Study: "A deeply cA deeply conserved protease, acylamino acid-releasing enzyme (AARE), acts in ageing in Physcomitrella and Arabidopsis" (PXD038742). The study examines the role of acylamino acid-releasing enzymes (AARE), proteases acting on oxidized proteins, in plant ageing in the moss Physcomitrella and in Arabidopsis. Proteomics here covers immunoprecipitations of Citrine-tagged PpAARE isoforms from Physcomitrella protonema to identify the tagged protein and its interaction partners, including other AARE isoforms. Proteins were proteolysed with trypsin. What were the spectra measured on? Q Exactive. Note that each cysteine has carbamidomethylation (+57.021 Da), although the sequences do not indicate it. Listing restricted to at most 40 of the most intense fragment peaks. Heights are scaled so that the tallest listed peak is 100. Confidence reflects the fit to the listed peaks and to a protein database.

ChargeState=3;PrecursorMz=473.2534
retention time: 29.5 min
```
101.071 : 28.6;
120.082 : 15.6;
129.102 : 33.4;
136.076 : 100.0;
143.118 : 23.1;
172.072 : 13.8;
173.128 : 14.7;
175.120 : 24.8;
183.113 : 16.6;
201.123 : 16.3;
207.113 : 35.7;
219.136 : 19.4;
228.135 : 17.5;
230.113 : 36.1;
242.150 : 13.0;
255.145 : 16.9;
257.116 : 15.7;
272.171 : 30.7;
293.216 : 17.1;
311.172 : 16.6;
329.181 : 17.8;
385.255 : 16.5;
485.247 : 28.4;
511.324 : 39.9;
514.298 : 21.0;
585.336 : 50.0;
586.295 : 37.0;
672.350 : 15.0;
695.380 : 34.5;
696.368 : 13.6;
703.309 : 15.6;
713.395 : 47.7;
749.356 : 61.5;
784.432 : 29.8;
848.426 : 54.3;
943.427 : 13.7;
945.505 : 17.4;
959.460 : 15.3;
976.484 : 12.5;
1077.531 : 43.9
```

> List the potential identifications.
IGAVTQVYTHNSK (prob. 99%)

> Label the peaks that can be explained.
m/z 485.25: y4
m/z 586.30: y5
m/z 749.36: y6
m/z 848.43: y7
m/z 976.48: y8
m/z 1077.53: y9
m/z 242.15: b3
m/z 129.10: y1-18
m/z 959.46: y8-17
m/z 143.12: a2
m/z 228.14: int. GAV
m/z 311.17: int. VTQ-18
m/z 329.18: int. VTQ
m/z 101.07: imm. Q
m/z 136.08: imm. Y

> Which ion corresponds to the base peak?
Peak at m/z 136.076, assigned imm. Y: the immonium ion of tyrosine.

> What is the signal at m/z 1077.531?
Assignment for m/z 1077.531: y9, i.e. the last 9 residues (TQVYTHNSK), charge 1+.